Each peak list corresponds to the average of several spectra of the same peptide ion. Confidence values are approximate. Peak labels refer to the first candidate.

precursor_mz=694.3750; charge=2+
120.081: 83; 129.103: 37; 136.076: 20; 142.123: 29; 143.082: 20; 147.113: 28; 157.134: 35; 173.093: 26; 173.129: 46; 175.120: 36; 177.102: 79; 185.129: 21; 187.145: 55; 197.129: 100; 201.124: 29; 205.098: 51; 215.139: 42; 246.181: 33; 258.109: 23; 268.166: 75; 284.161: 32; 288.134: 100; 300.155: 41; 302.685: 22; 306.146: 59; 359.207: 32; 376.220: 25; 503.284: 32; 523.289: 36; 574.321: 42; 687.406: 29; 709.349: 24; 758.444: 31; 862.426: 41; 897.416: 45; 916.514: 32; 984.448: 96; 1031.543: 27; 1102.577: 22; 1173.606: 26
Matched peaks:
- y1+ +R, 175.120
- y8+, 862.426
- b2+ +AI, 185.129
- b3+ +D, 300.155
- a2+, 157.134
Putative peptide: AIDLID(+14.02)EAASSIR
Reliability: 70%
Competing matches: AIDLIDE(+14.02)AASSIR (20%)
Organism: Escherichia coli

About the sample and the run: Source species: Escherichia coli. How were the ions fragmented? By HCD.